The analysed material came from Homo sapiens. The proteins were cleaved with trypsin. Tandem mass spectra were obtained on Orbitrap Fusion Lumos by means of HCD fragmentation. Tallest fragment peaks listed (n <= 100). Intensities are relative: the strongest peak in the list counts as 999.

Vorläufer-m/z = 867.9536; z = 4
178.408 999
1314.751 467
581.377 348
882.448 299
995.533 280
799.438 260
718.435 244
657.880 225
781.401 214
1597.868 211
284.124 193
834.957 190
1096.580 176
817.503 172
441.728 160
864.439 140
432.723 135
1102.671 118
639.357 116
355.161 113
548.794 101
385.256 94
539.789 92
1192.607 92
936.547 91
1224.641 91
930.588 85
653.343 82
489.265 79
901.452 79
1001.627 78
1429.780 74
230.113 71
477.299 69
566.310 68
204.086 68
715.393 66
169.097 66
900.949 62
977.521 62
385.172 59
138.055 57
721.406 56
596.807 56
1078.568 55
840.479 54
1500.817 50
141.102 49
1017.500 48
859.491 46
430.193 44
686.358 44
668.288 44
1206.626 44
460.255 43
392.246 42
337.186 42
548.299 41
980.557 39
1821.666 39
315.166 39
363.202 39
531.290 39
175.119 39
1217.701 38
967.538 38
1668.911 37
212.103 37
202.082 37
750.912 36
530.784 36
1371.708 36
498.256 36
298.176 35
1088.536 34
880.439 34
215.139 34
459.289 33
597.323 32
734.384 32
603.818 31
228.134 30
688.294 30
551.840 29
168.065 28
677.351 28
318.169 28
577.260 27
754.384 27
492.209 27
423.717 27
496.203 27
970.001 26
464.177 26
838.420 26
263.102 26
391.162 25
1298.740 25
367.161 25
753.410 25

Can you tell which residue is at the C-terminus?
R, arginine.

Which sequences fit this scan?
[+304.2071]-SSSSQTLTQFDSNIAPADPDTAIVHPVPIR
Chance of being right: 99%

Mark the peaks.
175.119	y1
385.256	y3
581.377	y5
718.435	y6
817.503	y7
930.588	y8
1001.627	y9
1102.671	y10
551.840	y10 2+
1217.701	y11
1314.751	y12
657.880	y12 2+
1429.780	y13
715.393	y13 2+
1500.817	y14
750.912	y14 2+
1597.868	y15
799.438	y15 2+
1668.911	y16
834.957	y16 2+
392.246	b1
566.310	b3
653.343	b4
781.401	b5
882.448	b6
995.533	b7
1096.580	b8
1224.641	b9
1371.708	b10
548.299	b3-H2O
864.439	b6-H2O
977.521	b7-H2O
1078.568	b8-H2O
1206.626	b9-H2O
753.410	a5
967.538	a7
141.102	internal AP-CO
169.097	internal AP
202.082	internal SN
212.103	internal QT-H2O
215.139	internal TL
228.134	internal NI
230.113	internal QT
263.102	internal FD
284.124	internal PAD
315.166	internal SNI
355.161	internal APAD
385.172	internal PDTA
391.162	internal QFD
430.193	internal DSNI
464.177	internal FDSN
492.209	internal TQFD
496.203	internal PADPD
498.256	internal PDTAI
597.323	internal PDTAIV

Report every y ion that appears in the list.
y1, y3, y5, y6, y7, y8, y9, y10, y11, y12, y13, y14, y15 and y16.